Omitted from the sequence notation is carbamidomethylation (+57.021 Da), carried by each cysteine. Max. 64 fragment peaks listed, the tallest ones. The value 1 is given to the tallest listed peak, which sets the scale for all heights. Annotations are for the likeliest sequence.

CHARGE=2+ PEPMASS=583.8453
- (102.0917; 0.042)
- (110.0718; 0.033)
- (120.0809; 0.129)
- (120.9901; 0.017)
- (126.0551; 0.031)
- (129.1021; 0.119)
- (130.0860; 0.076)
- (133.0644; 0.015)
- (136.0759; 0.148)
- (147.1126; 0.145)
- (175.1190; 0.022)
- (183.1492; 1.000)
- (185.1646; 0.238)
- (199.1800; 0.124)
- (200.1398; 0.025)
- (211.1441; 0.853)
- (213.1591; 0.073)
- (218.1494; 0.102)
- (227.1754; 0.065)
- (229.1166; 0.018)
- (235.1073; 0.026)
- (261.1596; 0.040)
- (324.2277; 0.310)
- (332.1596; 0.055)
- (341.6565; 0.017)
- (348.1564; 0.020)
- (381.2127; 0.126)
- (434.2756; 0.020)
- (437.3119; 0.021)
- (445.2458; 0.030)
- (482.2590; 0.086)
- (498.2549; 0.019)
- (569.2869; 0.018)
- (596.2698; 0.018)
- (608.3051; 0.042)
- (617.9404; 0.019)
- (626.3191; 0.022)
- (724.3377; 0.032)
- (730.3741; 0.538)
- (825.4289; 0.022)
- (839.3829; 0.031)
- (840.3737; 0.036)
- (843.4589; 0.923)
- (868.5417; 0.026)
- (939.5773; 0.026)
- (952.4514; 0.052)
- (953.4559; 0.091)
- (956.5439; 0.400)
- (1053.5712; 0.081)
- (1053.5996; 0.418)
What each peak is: 147.11 y(1) +K; 218.15 y(2) +A; 381.21 y(3) +Y; 482.26 y(4) +T; 730.37 y(6) +FT; 843.46 y(7) +I; 956.54 y(8) +I; 1053.60 y(9) +P; 211.14 b(2) +LP; 324.23 b(3) +I; 437.31 b(4) +I; 129.10 y(1)-H2O; 130.09 y(1)-NH3; 200.14 y(2)-H2O; 183.15 a(2); 199.18 internal II-CO; 227.18 internal II; 235.11 internal YA; 261.16 internal IF; 120.08 imm. F; 136.08 imm. Y
Leading candidate: LPIIFTTYAK
Est. probability: 99%
Modifications: none | Molecular formula: C58H91N11O14 | Monoisotopic mass: 1165.6747 Da | Explained intensity: 83% | Organism: Danio rerio | Measured neutral mass: 1165.676 Da | Stretches of unproven order: F5-T6

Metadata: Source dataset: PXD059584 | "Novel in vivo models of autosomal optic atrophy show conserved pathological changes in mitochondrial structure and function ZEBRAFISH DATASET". Sample: Danio rerio. Experimental condition: material: larval heads. Cleaved with trypsin. The mass spectrometer used for acquisition was Q Exactive. The software merged each recognised isotope cluster into one peak at charge 1.